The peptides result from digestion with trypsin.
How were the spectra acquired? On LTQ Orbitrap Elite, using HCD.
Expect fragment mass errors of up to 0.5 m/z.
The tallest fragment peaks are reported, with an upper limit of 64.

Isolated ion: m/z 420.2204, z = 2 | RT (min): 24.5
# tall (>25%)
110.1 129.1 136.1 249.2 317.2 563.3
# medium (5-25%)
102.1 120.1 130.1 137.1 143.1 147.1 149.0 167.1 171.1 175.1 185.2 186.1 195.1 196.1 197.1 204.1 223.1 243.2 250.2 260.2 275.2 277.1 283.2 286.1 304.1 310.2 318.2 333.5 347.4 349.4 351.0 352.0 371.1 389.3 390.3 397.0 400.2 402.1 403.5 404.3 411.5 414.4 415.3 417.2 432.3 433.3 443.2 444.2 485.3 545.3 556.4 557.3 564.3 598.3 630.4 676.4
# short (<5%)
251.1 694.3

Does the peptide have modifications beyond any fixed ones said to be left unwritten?
No modification to report.

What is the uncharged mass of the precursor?
(m/z − 1.00728) × 2 = 838.426 Da.

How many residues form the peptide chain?
7 residues in total.

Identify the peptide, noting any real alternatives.
YIMDGIK [98%]

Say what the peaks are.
{"y_1": 147.1, "y_2": 260.2, "y_3": 317.2, "y_4": 432.3, "y_5": 563.3, "y_6": 676.4, "b_2": 277.1, "y_1-H2O": 129.1, "y_2-NH3": 243.2, "y_5-H2O": 545.3, "a_2": 249.2, "y_4 isotope": 433.3, "y_5 isotope": 564.3}

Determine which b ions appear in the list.
b2.

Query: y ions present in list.
y1, y2, y3, y4, y5 and y6.

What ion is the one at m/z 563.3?
The peak at m/z 563.3 is assigned to y_5, which represents the last 5 residues (MDGIK), charge 1+.

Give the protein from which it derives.
Endoglucanase G (celCCG, P37700, Ruminiclostridium cellulolyticum), residues 127 to 133.